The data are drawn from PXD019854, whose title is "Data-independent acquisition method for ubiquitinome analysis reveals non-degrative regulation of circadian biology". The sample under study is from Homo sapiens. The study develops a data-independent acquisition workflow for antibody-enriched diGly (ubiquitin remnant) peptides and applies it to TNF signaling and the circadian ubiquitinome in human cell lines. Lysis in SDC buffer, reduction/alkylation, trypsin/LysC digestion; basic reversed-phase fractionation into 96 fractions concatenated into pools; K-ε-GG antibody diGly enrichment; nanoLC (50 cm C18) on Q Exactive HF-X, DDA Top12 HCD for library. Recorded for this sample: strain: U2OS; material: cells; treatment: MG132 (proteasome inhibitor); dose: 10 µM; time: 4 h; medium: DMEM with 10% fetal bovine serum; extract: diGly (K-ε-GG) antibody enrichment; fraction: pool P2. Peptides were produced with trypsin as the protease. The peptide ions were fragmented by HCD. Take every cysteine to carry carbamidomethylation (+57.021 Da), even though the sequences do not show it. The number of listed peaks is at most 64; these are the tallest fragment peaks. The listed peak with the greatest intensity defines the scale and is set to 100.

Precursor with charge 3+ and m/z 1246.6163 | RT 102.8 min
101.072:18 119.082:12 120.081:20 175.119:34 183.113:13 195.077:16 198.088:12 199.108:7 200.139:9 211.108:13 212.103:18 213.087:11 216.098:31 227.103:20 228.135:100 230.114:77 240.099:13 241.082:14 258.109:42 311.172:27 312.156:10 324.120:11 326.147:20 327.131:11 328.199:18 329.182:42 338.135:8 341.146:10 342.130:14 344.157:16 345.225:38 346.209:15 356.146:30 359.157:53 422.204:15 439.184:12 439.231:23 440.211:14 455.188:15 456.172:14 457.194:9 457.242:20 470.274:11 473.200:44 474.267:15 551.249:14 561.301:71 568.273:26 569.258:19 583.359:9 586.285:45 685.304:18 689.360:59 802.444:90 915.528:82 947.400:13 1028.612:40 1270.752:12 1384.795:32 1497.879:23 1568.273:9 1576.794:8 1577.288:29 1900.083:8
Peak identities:
228.135  b2
802.444  y7
915.528  y8
230.114  int TQ
561.301  y5
689.360  y6
359.157  int TQE
586.285  b5
473.200  int NTQE
258.109  int QE
329.182  b3
1028.612  y9
345.225  y3
175.119  y1
1384.795  y11
216.098  int NT
356.146  int EPE
1577.288  y26^2 13C
311.172  b3-H2O
568.273  b5-H2O
1497.879  y12
439.231  b4-H2O
120.081  immonium F
227.103  int EP
326.147  int NTQ-H2O
457.242  b4
569.258  b5-NH3
685.304  int PEETLD
212.103  int TQ-H2O
328.199  y3-NH3
101.072  immonium Q
344.157  int NTQ
474.267  y4
440.211  b4-NH3
211.108  b2-NH3
240.099  int QE-H2O
198.088  int NT-H2O
1270.752  y10
470.274  int INK(gg)
341.146  int TQE-H2O
312.156  b3-NH3
200.139  a2
457.194  int PEET
583.359  int INK(gg)I
1568.273  y26-NH3^2
1576.794  y26^2
338.135  int EPE-H2O
199.108  int EP-CO
Putative peptide: INTQEPEETLDFDFCSTNVINK(gg)IILQSEGLR
Estimated confidence: firm
Other candidates: none
Modifications: a diglycine remnant of ubiquitin on K22; Formula: C161H257N43O57S; Monoisotopic mass: 3736.8254 Da; Intensity explained: 87%; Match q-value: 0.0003; Order taken from the database: I1-N2, P6-V19, G29-L30